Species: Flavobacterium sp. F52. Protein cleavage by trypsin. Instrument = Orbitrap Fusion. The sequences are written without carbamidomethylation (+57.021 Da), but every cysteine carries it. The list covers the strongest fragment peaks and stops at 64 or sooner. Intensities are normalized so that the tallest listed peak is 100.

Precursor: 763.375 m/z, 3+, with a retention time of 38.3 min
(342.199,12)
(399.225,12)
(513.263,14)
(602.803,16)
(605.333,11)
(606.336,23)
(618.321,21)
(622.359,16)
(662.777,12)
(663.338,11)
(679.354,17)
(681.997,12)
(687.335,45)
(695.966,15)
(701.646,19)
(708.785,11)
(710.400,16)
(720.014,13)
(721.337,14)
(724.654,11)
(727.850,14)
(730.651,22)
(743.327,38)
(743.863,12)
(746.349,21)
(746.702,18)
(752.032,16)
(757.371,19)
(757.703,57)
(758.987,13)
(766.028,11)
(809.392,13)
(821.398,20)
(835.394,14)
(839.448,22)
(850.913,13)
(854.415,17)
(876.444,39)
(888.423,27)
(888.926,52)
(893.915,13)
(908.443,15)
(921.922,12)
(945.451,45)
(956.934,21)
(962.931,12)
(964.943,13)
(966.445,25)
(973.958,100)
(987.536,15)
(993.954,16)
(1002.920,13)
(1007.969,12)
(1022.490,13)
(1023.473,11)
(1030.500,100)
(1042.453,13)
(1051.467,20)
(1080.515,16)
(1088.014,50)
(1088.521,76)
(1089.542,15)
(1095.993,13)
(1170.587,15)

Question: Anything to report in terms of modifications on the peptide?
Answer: No reportable modification.

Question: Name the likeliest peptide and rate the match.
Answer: IDLGNGTMEDQKFELSSIYK - 99%

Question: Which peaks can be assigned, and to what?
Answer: 710.400 = y6; 839.448 = y7; 679.354 = y11^2+; 743.863 = y12^2+; 809.392 = y13^2+; 888.423 = y15^2+; 945.451 = y16^2+; 973.958 = y17^2+; 1030.500 = y18^2+; 687.335 = y18^3+; 1088.014 = y19^2+; 342.199 = b3; 399.225 = b4; 513.263 = b5; 850.913 = y14-H2O^2+; 964.943 = y17-H2O^2+; 757.371 = p-H2O^3+; 757.703 = p-NH3^3+; 888.926 = y15^2+ 13C; 1088.521 = y19^2+ 13C